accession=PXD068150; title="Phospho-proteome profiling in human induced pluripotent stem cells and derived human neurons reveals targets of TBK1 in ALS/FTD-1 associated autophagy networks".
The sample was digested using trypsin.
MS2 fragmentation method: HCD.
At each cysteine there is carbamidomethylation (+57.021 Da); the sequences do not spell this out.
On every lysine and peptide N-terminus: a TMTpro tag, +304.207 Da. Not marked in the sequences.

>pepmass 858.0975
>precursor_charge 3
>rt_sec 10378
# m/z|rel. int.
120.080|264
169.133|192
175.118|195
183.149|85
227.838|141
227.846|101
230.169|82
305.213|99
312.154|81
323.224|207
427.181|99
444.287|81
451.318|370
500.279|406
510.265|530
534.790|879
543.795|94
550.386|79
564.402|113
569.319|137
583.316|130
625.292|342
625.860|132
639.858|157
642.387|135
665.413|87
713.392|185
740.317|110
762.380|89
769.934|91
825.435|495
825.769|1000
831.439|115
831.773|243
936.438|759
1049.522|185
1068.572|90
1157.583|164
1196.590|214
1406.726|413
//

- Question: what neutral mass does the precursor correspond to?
  Using (m/z − 1.00728) × 3, the mass is 2571.271 Da.

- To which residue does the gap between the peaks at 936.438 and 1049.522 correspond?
  The two peaks differ by 113.084; this matches leucine or isoleucine (L/I), residue mass 113.084.

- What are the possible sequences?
  RPTPQDS[+79.9663]PIFLPVDDTSFR
Conf.: 99%
Next best: none found

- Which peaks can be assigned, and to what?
  175.118 y1 | 510.265 y4 | 625.292 y5 | 740.317 y6 | 936.438 y8 | 1049.522 y9 | 1196.590 y10 | 1406.726 y12 | 500.279 b6++ | 762.380 b10++ | 642.387 b3-NH3 | 1068.572 b7-H3PO4 | 534.790 b7-H3PO4++ | 583.316 b8-H3PO4++ | 639.858 b9-H3PO4++ | 713.392 b10-H3PO4++ | 769.934 b11-H3PO4++ | 825.435 precursor-H3PO4+++ | 312.154 internal-PVD | 427.181 internal-PVDD | 120.080 imm(F) | 305.213 cleaved tag | 825.769 precursor-H3PO4+++ isotope

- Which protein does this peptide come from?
  Fatty acid synthase (FASN, P49327), residues 1405 to 1423.

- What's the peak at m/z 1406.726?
  m/z 1406.726 is assigned as y12, that is, the last 12 residues (PIFLPVDDTSFR), charge 1+.

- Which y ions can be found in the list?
  y1, y4, y5, y6, y8, y9, y10 and y12.

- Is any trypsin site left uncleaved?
  None present.